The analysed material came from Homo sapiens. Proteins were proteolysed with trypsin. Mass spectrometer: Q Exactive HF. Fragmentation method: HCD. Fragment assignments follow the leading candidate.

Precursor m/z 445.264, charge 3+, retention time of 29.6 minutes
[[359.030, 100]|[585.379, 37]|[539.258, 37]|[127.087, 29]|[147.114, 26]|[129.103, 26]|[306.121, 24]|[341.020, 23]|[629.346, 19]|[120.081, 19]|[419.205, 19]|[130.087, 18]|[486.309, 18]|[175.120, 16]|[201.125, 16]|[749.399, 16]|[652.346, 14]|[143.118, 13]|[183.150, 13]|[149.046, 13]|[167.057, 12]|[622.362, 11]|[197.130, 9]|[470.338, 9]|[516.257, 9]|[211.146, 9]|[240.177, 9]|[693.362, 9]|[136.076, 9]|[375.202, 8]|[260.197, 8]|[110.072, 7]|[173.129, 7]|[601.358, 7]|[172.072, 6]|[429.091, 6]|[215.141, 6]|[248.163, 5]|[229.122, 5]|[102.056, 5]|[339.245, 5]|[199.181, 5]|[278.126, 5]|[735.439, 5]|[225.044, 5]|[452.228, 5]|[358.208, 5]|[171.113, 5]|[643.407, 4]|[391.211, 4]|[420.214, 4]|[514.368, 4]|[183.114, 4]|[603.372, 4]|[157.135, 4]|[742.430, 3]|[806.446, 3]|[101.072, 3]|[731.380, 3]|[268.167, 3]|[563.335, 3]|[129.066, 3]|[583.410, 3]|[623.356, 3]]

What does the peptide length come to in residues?
A total of 11 residues.

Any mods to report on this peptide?
None.

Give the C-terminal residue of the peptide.
Arginine (R).

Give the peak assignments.
* 175.120 = y1+ +R
* 452.228 = y3+ +NY
* 539.258 = y4+ +S
* 652.346 = y5+ +L
* 749.399 = y6+ +P
* 375.202 = y6++
* 339.245 = b3+ +KPI
* 486.309 = b4+ +F
* 585.379 = b5+ +V
* 120.081 = Imm-F
* 136.076 = Imm-Y

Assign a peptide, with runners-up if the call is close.
KPIFVPLSNYR (prob. 99%)